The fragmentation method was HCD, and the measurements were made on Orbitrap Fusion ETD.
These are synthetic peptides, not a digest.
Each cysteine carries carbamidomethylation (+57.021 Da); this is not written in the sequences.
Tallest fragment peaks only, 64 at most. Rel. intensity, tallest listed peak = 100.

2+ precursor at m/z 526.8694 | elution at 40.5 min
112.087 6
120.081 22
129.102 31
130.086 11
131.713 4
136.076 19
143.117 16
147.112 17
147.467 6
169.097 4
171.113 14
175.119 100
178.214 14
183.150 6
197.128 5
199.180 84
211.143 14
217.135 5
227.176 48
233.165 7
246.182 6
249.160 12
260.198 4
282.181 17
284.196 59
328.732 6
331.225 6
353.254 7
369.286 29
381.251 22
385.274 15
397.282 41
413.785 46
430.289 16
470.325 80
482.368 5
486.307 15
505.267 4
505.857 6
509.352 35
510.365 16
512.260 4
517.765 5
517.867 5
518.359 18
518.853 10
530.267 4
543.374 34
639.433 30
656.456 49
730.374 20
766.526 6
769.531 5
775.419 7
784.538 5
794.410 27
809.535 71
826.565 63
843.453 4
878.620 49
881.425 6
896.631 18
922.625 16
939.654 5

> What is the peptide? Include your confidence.
ILGLIIVRR 99%

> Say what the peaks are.
112.09: imm R-NH3; 143.12: int. LG-CO; 171.11: int. LG; 175.12: y1; 199.18: a2; 227.18: b2; 284.20: b3; 328.73: y5^2+; 369.29: a4; 385.27: y6^2+; 397.28: b4; 413.79: y7^2+; 430.29: y3; 470.33: y8^2+; 482.37: a5; 510.37: b5; 517.87: precursor-H2O^2+; 518.36: precursor-NH3^2+; 518.85: precursor-NH3^2+ iso1; 543.37: y4; 639.43: y5-NH3; 656.46: y5; 809.54: y7-NH3; 826.57: y7; 878.62: b8; 922.63: y8-NH3; 939.65: y8